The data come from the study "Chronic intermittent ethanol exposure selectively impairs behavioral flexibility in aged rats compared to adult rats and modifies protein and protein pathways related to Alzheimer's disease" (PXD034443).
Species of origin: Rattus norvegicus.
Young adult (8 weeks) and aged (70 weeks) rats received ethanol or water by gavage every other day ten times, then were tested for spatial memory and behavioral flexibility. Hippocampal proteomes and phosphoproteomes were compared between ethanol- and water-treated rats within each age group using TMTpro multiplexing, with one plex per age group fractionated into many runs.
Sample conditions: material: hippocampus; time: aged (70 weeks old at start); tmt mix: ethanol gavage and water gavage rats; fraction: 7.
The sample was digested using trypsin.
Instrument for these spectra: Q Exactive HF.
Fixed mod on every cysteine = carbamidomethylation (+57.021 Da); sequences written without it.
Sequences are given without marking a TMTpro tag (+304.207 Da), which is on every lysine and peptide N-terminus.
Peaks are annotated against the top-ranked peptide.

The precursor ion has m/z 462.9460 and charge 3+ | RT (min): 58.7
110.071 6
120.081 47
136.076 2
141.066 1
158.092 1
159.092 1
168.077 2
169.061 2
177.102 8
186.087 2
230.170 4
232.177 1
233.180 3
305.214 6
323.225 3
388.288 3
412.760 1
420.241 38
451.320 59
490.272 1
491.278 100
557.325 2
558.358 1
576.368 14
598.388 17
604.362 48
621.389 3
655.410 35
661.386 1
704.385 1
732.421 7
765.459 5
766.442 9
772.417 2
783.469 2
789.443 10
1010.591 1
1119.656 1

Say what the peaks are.
b2: 491.278
y1: 451.320
b3: 604.362
immonium F: 120.081
b1: 420.241
y3: 655.410
y2: 598.388
a3: 576.368
b5: 789.443
y4-NH3: 766.442
b4: 732.421
cleaved tag: 305.214
y4-H2O: 765.459
internal QG: 186.087
b5-NH3: 772.417
y4: 783.469
internal QG-CO: 158.092

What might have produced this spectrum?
{"DALQGFK": 0.99}

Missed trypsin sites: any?
Count: 0.

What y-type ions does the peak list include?
y1, y2, y3 and y4.

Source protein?
U1 small nuclear ribonucleoprotein A (Snrpa, A0A9K3Y6T2), residues 261 to 267 (not unique: other genes encoding it, 2).

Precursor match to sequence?
The mass error is -0.2 ppm, as the calculated m/z is 462.9461.